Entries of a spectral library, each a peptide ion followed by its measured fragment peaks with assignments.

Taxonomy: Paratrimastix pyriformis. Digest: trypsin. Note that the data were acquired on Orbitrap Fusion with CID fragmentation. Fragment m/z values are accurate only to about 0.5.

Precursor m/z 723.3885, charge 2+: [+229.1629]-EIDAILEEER
• 230.24 0.08
• 241.14 0.03
• 259.04 0.02
• 269.17 0.03
• 287.20 0.04 = y2-NH3
• 304.19 0.29 = y2
• 331.24 0.08 = a1
• 359.21 0.19 = b1
• 371.70 0.03
• 376.16 0.04
• 398.16 0.04
• 415.19 0.03 = y3-H2O
• 416.30 0.03
• 420.57 0.08
• 423.25 0.04
• 433.19 0.13 = y3
• 442.47 0.05
• 443.29 0.04
• 444.31 0.07 = a2
• 454.62 0.05
• 463.13 0.13
• 472.23 0.09 = b2
• 477.09 0.16
• 489.25 0.03
• 515.43 0.02
• 526.29 0.04
• 527.07 0.11
• 541.43 0.04
• 544.68 0.03
• 552.24 0.03
• 558.19 0.04
• 562.32 0.05 = y4
• 586.23 0.03
• 587.26 1.00 = b3
• 588.36 0.03 = b3 13C
• 591.16 0.08
• 592.14 0.04
• 608.60 0.06
• 640.21 0.02
• 658.29 0.18 = b4 or y5-NH3
• 660.18 0.03
• 661.04 0.03
• 667.30 0.02
• 673.70 0.03
• 675.26 0.09 = y5
• 696.18 0.02
• 701.42 0.06
• 702.23 0.10
• 703.16 0.03
• 705.59 0.08
• 707.92 0.05
• 711.14 0.09
• 712.11 0.06
• 713.28 0.05
• 714.38 0.22 = parent-H2O²⁺
• 715.65 0.03
• 742.42 0.20
• 743.43 0.16
• 744.68 0.03
• 769.90 0.03
• 771.43 0.39 = b5
• 788.31 0.05
• 808.43 0.02
• 821.22 0.02
• 840.08 0.06
• 841.26 0.05
• 859.41 0.93 = y7
• 860.62 0.07
• 884.59 0.24 = b6
• 952.64 0.07
• 953.70 0.07
• 957.37 0.03
• 974.56 0.15 = y8
• 986.39 0.02
• 987.34 0.03
• 988.26 0.04
• 1013.60 0.37 = b7
• 1051.63 0.06
• 1052.65 0.07
• 1053.73 0.04
• 1087.61 0.19 = y9
• 1097.43 0.02
• 1114.59 0.02 = a8
• 1115.42 0.04
• 1116.40 0.06
• 1117.43 0.04
• 1142.72 0.41 = b8
• 1198.52 0.02
• 1214.45 0.04
• 1215.52 0.06
• 1216.76 0.12
• 1271.74 0.17 = b9
• 1272.72 0.03 = b9 13C
• 1273.68 0.04
• 1287.69 0.10
• 1288.67 0.07
• 1289.57 0.06
• 1290.68 0.16
• 1291.68 0.21
• 1292.56 0.04
How sure: near certain, 99%

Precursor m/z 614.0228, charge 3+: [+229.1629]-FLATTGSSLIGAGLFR
• 322.25 0.10 = y2
• 355.19 0.03
• 367.36 0.03
• 376.27 0.12
• 377.25 0.02
• 401.79 0.04
• 410.50 0.03
• 418.30 0.02
• 420.04 0.04
• 423.62 0.02
• 428.52 0.05
• 433.41 0.02
• 435.28 0.12 = y3
• 454.29 0.04
• 467.21 0.02
• 479.82 0.11
• 480.51 0.04
• 484.75 0.09
• 488.86 0.17 = b8-H2O²⁺
• 489.91 0.03
• 492.21 0.23 = y4
• 493.57 0.18
• 497.92 0.06
• 529.16 0.06
• 531.03 0.03
• 536.40 0.04
• 540.48 0.02
• 541.37 0.08
• 545.53 1.00 = b9-H2O²⁺
• 547.14 0.02
• 554.41 0.45 = b9²⁺
• 557.40 0.03
• 559.08 0.02
• 561.25 0.06
• 562.36 0.15
• 563.23 0.20 = y5
• 564.11 0.07 = y5 13C
• 565.02 0.03
• 566.48 0.04
• 582.51 0.10
• 587.01 0.02
• 589.89 0.04 = y12²⁺
• 592.77 0.03
• 593.45 0.03
• 596.50 0.04
• 597.89 0.04
• 599.00 0.02
• 602.37 0.37 = y6-H2O
• 605.39 0.10
• 608.26 0.04
• 620.33 0.36 = y6
• 621.39 0.17 = y6 13C
• 625.45 0.09
• 630.86 0.05
• 639.50 0.31 = b11²⁺
• 640.36 0.18
• 641.27 0.06
• 642.69 0.03
• 651.01 0.03
• 660.19 0.03
• 662.14 0.05
• 663.06 0.23
• 664.23 0.04
• 665.73 0.02
• 671.32 0.07
• 672.04 0.04
• 674.88 0.25 = b12²⁺
• 675.66 0.08
• 676.53 0.03
• 686.87 0.02
• 699.84 0.02
• 700.75 0.24
• 703.52 0.23 = b13²⁺
• 704.41 0.04
• 709.33 0.10
• 733.44 0.31 = y7
• 734.45 0.13 = y7 13C
• 735.36 0.03
• 738.32 0.12
• 739.33 0.03
• 742.33 0.04
• 760.18 0.22 = b14²⁺
• 763.48 0.03 = b5
• 774.51 0.02
• 776.01 0.04
• 799.97 0.04
• 820.41 0.03 = b6
• 833.80 0.06
• 834.54 0.03
• 837.38 0.06
• 839.37 0.05
• 846.73 0.05
• 857.40 0.05
• 976.40 0.05
• 977.24 0.03
• 995.10 0.03
• 999.86 0.02
• 1107.71 0.05 = b9
• 1108.83 0.06
• 1279.64 0.02 = y13
How sure: near certain, 99%

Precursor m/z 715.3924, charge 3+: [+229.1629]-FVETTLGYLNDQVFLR
• 288.22 0.11 = y2
• 289.17 0.02
• 358.18 0.02
• 376.30 0.03
• 377.17 0.02
• 386.36 0.05
• 395.38 0.08
• 435.24 0.35 = y3
• 436.15 0.11 = y3 13C
• 442.88 0.02
• 447.19 0.03
• 448.28 0.03
• 451.94 0.13
• 460.96 0.06
• 471.18 0.03
• 476.32 0.03 = b2
• 489.56 0.22
• 494.66 0.01
• 502.93 0.09 = y8²⁺
• 504.45 0.02
• 534.33 0.11 = y4
• 535.26 0.06
• 556.65 0.02
• 561.86 0.02
• 569.87 0.03
• 570.97 0.47 = b8²⁺
• 572.93 0.01
• 575.19 0.02
• 576.15 0.04
• 584.50 0.09 = y9²⁺
• 604.06 0.02
• 605.19 0.07
• 606.38 0.02
• 612.92 0.07 = y10²⁺
• 613.69 0.02
• 618.59 0.04
• 624.22 0.02
• 627.58 0.36 = b9²⁺
• 662.37 0.08 = y5
• 663.37 0.02 = y5 13C
• 669.48 0.04 = y11²⁺
• 675.82 0.02
• 680.29 0.04
• 684.72 0.03
• 688.38 0.02
• 689.34 0.02
• 694.97 0.02
• 697.92 0.02
• 704.10 0.12
• 705.96 0.02
• 706.71 0.04
• 733.44 0.03
• 742.17 0.07
• 777.46 0.11 = y6
• 778.41 0.06 = y6 13C
• 784.21 0.02
• 789.36 0.06
• 790.29 0.03
• 797.37 0.04
• 805.60 0.03
• 806.32 0.05
• 807.35 0.10 = b5
• 808.38 0.05 = b5 13C
• 841.82 0.02
• 846.69 0.05
• 847.36 0.07
• 855.81 1.00 = b13²⁺
• 857.91 0.03
• 873.36 0.01
• 874.37 0.08 = y7-NH3
• 875.35 0.04 = y7-NH3 13C
• 876.77 0.02
• 891.39 0.37 = y7
• 892.48 0.24 = y7 13C
• 893.64 0.02
• 902.33 0.02
• 903.52 0.02
• 920.52 0.16 = b6
• 921.64 0.11 = b6 13C
• 929.35 0.30 = b14²⁺
• 930.70 0.02
• 976.76 0.03
• 977.51 0.24 = b7
• 978.55 0.18 = b7 13C
• 985.84 0.24 = b15²⁺
• 986.60 0.03
• 987.45 0.05
• 988.45 0.03
• 1004.64 0.13 = y8
• 1005.46 0.05 = y8 13C
• 1006.34 0.03
• 1140.66 0.15 = b8
• 1141.66 0.11 = b8 13C
• 1167.75 0.02
• 1168.55 0.04
• 1208.67 0.02
• 1224.82 0.05
• 1225.73 0.04
• 1253.84 0.02
• 1254.78 0.02
How sure: near certain, 99%

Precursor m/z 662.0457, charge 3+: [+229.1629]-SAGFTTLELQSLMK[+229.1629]
• 230.28 0.01
• 242.35 0.02
• 313.31 0.02
• 376.38 0.26 = y1
• 377.28 0.03 = y1 13C
• 388.55 0.01
• 409.24 0.01
• 445.23 0.04 = b3
• 454.22 0.03 = b7²⁺
• 465.98 0.01
• 474.72 0.01
• 489.27 0.04 = y2-H2O
• 506.41 0.02
• 507.36 0.72 = y2
• 508.47 0.05 = y2 13C
• 518.99 0.16 = b8²⁺
• 555.73 0.02
• 575.41 0.24 = b9²⁺
• 583.60 0.01
• 592.03 0.01
• 602.30 0.02 = y3-H2O
• 604.37 0.02
• 619.40 0.01
• 620.35 0.11 = y3
• 621.32 0.02 = y3 13C
• 630.30 0.01
• 633.99 0.02
• 639.41 0.06 = b10²⁺
• 644.25 0.02
• 648.51 0.01
• 650.23 0.12
• 652.78 0.02
• 673.90 0.32 = b11-H2O²⁺
• 682.93 0.23 = b11²⁺
• 689.39 0.02
• 693.31 0.01
• 707.45 0.10 = y4
• 708.41 0.02 = y4 13C
• 718.53 0.01
• 721.55 0.03
• 729.36 0.02
• 730.47 1.00 = b12-H2O²⁺
• 739.50 0.24 = b12²⁺
• 767.74 0.01
• 776.47 0.02
• 794.37 0.02 = b6
• 795.64 0.02
• 803.80 0.01
• 805.06 0.33 = b13²⁺
• 817.32 0.02
• 832.95 0.06
• 834.15 0.01
• 835.55 0.03 = y5
• 850.53 0.01
• 868.51 0.01
• 907.42 0.03 = b7
• 908.48 0.01 = b7 13C
• 1036.77 0.10 = b8
• 1149.69 0.02 = b9
• 1150.50 0.01 = b9 13C
• 1346.78 0.01
How sure: near certain, 99%

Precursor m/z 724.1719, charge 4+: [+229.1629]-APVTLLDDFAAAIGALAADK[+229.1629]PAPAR
• 313.33 0.12
• 343.04 0.05
• 347.22 0.06
• 403.61 0.04
• 412.75 0.13
• 434.73 0.13 = y6²⁺
• 473.28 0.10
• 474.24 0.03
• 475.18 0.06
• 492.10 0.11
• 492.96 0.10
• 497.18 0.05
• 499.33 0.04
• 511.26 0.70 = y5
• 512.36 0.16 = y5 13C
• 519.52 0.03
• 527.97 0.49 = y8²⁺ or b8²⁺
• 529.14 0.03
• 544.28 0.07
• 563.53 0.42 = y9²⁺
• 580.32 0.05 = b4-H2O
• 581.42 0.04
• 587.56 0.08
• 592.40 0.03
• 598.44 0.12 = b4
• 601.27 0.32
• 601.93 0.11
• 610.43 0.04
• 615.16 0.09
• 619.84 0.33 = y10²⁺
• 628.01 0.05
• 637.04 0.69
• 638.12 0.07
• 641.84 0.06
• 643.02 0.03
• 644.19 0.08
• 650.93 0.06
• 655.01 0.06
• 655.75 0.42
• 656.90 0.04
• 657.74 0.04
• 659.51 0.03
• 669.51 0.08
• 670.26 0.04
• 672.25 0.26
• 672.85 0.28
• 673.64 0.11
• 676.33 0.04
• 678.51 0.03
• 683.54 0.45
• 684.22 0.98 = y12²⁺
• 685.46 0.09
• 688.84 0.04
• 693.87 0.03
• 701.04 0.05
• 702.48 0.04
• 707.70 0.40
• 708.33 0.63 = b12²⁺
• 710.13 0.04
• 711.36 0.14 = b5
• 712.10 0.05
• 712.80 0.08
• 715.38 0.07
• 740.55 0.53 = y13²⁺
• 741.44 0.14
• 742.05 0.03
• 742.74 0.03
• 764.72 0.51 = b13²⁺
• 768.11 0.05
• 776.22 0.37 = y14²⁺
• 777.26 0.04
• 793.04 0.27 = b14²⁺
• 793.68 0.15
• 794.28 0.03
• 795.52 1.00
• 796.66 0.04
• 811.36 0.23 = y15²⁺
• 812.11 0.15
• 828.44 0.18 = b15²⁺
• 829.19 0.10
• 847.22 0.16 = y16²⁺
• 847.87 0.19
• 851.54 0.09 = y6-NH3
• 885.31 0.66 = b16²⁺
• 907.71 0.03
• 919.69 0.03
• 920.68 0.55 = y17²⁺ or b17²⁺
• 921.42 0.19 = b7-H2O
• 922.17 0.04
• 956.41 0.42 = b18²⁺
• 957.51 0.03
• 972.38 0.04
• 977.79 0.06
• 978.52 0.11 = y18²⁺
• 1014.25 0.07
• 1035.84 0.20 = y19²⁺
• 1036.55 0.10 = b8-H2O or y8-H2O
• 1054.43 0.06
• 1092.93 0.05
• 1219.82 0.05
How sure: near certain, 99%